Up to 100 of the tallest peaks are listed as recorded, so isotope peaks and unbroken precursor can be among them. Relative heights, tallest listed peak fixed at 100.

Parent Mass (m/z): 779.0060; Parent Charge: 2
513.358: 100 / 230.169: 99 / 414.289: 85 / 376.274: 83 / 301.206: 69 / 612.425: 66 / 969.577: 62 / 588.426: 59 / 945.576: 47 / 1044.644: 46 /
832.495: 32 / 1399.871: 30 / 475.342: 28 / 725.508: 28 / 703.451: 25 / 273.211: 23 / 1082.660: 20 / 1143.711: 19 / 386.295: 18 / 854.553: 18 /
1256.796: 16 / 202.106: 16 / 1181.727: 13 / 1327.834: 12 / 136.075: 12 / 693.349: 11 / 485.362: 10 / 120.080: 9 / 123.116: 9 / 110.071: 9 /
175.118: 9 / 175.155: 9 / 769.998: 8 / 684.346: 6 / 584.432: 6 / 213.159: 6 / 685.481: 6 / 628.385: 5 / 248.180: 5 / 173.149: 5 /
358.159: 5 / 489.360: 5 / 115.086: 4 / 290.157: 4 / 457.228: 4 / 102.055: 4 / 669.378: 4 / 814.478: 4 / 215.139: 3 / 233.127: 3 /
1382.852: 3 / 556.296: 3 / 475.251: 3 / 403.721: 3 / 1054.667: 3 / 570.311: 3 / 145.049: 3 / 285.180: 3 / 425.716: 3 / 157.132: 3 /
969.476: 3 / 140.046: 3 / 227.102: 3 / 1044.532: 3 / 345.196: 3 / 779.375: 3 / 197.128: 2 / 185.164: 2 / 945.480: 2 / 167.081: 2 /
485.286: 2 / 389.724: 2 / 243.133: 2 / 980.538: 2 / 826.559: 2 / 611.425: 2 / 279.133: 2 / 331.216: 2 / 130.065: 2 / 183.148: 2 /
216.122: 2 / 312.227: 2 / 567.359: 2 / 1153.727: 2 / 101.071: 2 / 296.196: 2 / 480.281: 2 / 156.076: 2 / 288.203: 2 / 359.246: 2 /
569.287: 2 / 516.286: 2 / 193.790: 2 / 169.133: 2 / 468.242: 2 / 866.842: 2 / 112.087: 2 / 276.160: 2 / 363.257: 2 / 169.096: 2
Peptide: [+229.1629]-ALVVLEDIVK[+229.1629] (prob. 99%)
Monoisotopic mass: 1555.9955 Da
Error: +1.3 ppm
Matched intensity: 79%
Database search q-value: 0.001
Precursor neutral mass: 1555.997 Da
Order taken from the database: none
Labelled peaks:
102.055,E immonium
185.164,int(LV-CO)
213.159,int(LV)
215.139,int(LE-CO)
230.169,whole tag
243.133,int(LE)
273.211,a1+
301.206,b1+
312.227,int(LVV)
358.159,int(LED)
359.246,y1-NH3+
376.274,y1+
386.295,a2+
414.289,b2+
457.228,int(VLED)
475.342,y2+
485.362,a3+
513.358,b3+
584.432,a4+
588.426,y3+
612.425,b4+
703.451,y4+
725.508,b5+
769.998,precursor-H2O++
814.478,y5-H2O+
826.559,a6+
832.495,y5+
854.553,b6+
945.576,y6+
969.577,b7+
1044.644,y7+
1054.667,a8+
1082.660,b8+
1143.711,y8+
1153.727,a9+
1181.727,b9+
1256.796,y9+

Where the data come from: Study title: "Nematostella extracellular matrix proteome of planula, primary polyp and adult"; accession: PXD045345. Organism: Nematostella vectensis. Recorded for this sample: material: decellularized mesoglea (extracellular matrix). enzyme=trypsin. Measured on Q Exactive.